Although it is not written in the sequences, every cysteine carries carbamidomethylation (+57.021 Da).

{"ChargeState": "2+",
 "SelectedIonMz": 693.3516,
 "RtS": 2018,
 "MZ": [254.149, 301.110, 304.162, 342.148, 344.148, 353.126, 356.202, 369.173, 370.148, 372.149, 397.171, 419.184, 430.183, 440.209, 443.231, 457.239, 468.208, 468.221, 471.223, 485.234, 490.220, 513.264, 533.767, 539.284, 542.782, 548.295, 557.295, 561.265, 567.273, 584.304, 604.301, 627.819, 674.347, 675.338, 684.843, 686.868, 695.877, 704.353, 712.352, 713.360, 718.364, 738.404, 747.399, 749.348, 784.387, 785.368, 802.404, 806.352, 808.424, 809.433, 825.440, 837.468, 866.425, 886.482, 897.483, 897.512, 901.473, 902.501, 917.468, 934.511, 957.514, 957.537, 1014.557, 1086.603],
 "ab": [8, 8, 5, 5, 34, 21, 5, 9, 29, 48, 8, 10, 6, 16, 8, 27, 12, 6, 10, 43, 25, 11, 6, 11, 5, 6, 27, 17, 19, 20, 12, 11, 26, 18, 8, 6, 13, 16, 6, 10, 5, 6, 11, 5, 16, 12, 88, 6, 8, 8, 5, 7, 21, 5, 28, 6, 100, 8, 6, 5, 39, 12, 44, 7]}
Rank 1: ADNALVQLAADER
Match probability: 99%
Modifications: none
Elemental formula: C57H96N18O22
Monoisotopic mass: 1384.6947 Da
Mass error: -4.3 ppm
Backbone bonds with an ion: 9 of 12
From protein: Outer membrane protein oprM (CCNA_03299, A0A0H3CB93)
Neutral mass: 1384.689 Da
Stretches of unproven order: A1-N3, E12-R13
Annotated peaks:
901.473 y8
802.404 y7
372.149 b4
1014.557 y9
485.234 b5
457.239 a5
674.347 y6
490.220 y4
584.304 b6
567.273 b6-NH3
561.265 y5
784.387 y7-H2O
468.208 b5-NH3
785.368 y7-NH3
419.184 y3
301.110 b3
809.433 b8-NH3 isotope
808.424 b8-NH3
684.843 p-NH3++
712.352 b7
825.440 b8
304.162 y2

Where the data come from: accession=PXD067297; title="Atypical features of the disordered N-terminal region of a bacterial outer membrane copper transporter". Species sampled: Caulobacter vibrioides NA1000. The proteins were cleaved with trypsin. The mass spectrometer was timsTOF Pro.